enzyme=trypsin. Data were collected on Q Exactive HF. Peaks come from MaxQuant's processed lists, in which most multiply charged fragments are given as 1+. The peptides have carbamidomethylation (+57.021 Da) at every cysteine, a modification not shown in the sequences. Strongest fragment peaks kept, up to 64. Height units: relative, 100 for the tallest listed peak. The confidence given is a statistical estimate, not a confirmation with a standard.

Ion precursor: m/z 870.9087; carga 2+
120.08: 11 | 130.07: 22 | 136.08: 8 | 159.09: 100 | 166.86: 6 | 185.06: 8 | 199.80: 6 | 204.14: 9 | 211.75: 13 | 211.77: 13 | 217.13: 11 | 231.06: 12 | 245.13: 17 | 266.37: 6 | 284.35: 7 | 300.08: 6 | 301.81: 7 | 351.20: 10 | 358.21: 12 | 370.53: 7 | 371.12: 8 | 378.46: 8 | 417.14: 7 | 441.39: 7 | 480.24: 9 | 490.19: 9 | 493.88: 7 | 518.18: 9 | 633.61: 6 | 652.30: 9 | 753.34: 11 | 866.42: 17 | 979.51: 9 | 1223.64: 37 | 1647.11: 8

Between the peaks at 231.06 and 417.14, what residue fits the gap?
A residue mass of 186.08, that of tryptophan (W), matches the observed gap of 186.08.

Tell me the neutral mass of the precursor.
Applying (m/z − 1.00728) × 2 yields 1739.803 Da.

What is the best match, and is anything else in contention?
N(deam)DWTPFLLTGDEFGK
Match confidence: secure
Not ruled out: none

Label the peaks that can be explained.
  159.09 imm(W)
  1223.64 y11
  866.42 y8
  245.13 int. PF
  358.21 int. PFL
  231.06 b2
  753.34 y7
  120.08 imm(F)
  217.13 int. PF-CO
  351.20 y3
  979.51 y9
  518.18 b4
  480.24 y4
  490.19 a4
  204.14 y2
  652.30 y6
  417.14 b3

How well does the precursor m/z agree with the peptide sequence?
The calculated m/z equals 870.9094; accordingly, the error equals -0.8 ppm.

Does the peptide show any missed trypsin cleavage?
Zero.

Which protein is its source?
Probable extra-cytoplasmic solute receptor,putative component of transport system, tripartite tricarboxylate transport (TTT) family (H16_A3718, Q0K5E7), residues 288 to 302.

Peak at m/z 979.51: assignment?
Ion y9 is the peak at m/z 979.51: the last 9 residues (LLTGDEFGK), charge 1+.